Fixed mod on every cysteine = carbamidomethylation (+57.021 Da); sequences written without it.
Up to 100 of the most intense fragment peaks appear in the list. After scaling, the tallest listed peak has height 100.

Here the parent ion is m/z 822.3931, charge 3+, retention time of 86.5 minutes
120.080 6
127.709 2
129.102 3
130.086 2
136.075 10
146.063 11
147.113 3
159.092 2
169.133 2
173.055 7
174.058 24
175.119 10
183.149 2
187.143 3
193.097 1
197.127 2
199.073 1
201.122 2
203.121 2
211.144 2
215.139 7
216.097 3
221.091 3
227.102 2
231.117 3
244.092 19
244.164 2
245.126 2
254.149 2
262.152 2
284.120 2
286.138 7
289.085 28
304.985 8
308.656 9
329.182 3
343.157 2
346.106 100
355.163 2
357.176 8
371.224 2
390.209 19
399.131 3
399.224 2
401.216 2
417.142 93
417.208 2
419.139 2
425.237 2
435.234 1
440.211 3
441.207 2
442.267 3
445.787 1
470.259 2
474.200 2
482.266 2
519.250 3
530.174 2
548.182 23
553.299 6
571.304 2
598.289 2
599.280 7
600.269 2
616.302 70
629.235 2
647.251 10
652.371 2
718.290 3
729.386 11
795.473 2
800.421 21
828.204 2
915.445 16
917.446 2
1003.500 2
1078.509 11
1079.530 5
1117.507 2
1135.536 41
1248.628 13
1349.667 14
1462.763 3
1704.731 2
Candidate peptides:
1) (+42.01)-MDGAMVAGDLLTLGYDALPEGASR (0.99)
Modified residues: acetylation on the N-terminus | Chemical formula: C105H169N27O37S2 | Calculated monoisotopic mass: 2464.1614 Da | Precursor mass error: -1.6 ppm | Explained intensity: 87% | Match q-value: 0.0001 | Neutral mass: 2464.157 Da | Order taken from the database: G8-L10, G21-A22
Fragment assignments: 346.106 [b3]; 417.142 [b4]; 616.302 [y6]; 1135.536 [y11]; 289.085 [b2]; 174.058 [b1]; 548.182 [b5]; 800.421 [y8]; 244.092 [int. DGA]; 390.209 [y4]; 915.445 [y9]; 1349.667 [y13]; 1248.628 [y12]; 146.063 [a1]; 729.386 [y7]; 1078.509 [y10]; 647.251 [b6]; 136.075 [Imm-Y]; 175.119 [y1]; 308.656 [y6++]; 357.176 [int. AGDL]; 599.280 [y6-NH3]; 173.055 [int. DG]; 215.139 [int. LT]; 286.138 [int. GDL]; 718.290 [b7]; 187.143 [int. LT-CO]; 216.097 [int. GAS]; 1462.763 [y14]; 399.131 [b4-H2O]; 221.091 [int. GY]; 231.117 [int. MV]; 519.250 [y5]; 355.163 [int. PEGA]; 399.224 [int. GDLL]; 211.144 [int. LP]; 183.149 [int. LP-CO]; 262.152 [y2]; 598.289 [y6-H2O]; 227.102 [int. PE]; 530.174 [b5-H2O]; 197.127 [int. LT-H2O]; 629.235 [b6-H2O]; 203.121 [int. MV-CO]; 245.126 [y2-NH3]; 193.097 [int. GY-CO]

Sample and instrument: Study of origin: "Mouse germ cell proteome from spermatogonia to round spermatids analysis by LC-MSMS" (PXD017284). The sample originates from Mus musculus. Sample conditions: material: male germ cells; fraction: fraction 3. Enzyme: trypsin. How were the spectra acquired? On Q Exactive HF, using HCD.